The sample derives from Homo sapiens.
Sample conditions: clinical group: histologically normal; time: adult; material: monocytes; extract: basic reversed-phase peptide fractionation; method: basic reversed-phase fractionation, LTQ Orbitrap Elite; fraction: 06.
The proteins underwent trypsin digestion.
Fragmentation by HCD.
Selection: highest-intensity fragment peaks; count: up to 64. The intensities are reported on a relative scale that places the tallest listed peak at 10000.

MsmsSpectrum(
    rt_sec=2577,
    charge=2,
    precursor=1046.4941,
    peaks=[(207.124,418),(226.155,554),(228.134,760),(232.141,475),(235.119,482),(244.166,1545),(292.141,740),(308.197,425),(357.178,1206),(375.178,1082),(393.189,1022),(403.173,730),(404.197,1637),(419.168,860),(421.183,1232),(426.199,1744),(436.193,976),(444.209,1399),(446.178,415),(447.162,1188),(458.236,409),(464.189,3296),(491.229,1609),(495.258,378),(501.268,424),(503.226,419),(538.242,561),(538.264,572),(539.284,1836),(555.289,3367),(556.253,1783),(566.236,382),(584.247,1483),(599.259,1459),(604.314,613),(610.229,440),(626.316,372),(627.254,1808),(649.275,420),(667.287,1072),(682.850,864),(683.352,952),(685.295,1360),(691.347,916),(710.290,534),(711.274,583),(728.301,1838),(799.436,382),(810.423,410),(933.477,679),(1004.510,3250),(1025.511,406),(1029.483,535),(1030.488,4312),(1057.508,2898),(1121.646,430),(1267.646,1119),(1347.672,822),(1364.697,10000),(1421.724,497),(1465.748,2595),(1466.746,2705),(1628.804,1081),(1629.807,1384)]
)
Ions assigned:
* 232.14 = y2
* 458.24 = y4
* 555.29 = y5
* 683.35 = y6
* 1057.51 = y9
* 1267.65 = y11
* 1364.70 = y12
* 682.85 = y12++
* 1465.75 = y13
* 1628.80 = y14
* 464.19 = b4
* 627.25 = b5
* 728.30 = b6
* 538.26 = y5-NH3
* 1347.67 = y12-NH3
* 446.18 = b4-H2O
* 710.29 = b6-H2O
* 436.19 = a4
* 599.26 = a5
* 207.12 = internal PH-CO
* 235.12 = internal PH
* 292.14 = internal GPH
* 308.20 = internal PPI
* 503.23 = internal PNYQ
* 1466.75 = y13 13C
* 1629.81 = y14 13C
Suggested sequence: (carb)-EGPHYTPPIPNYQPPEGR (near certain, 99%)
Modifications: carbamylation on the N-terminus; Calculated mass: 2090.9810 Da; Bonds covered: 9 of 17; Species: Homo sapiens; Neutral mass: 2090.974 Da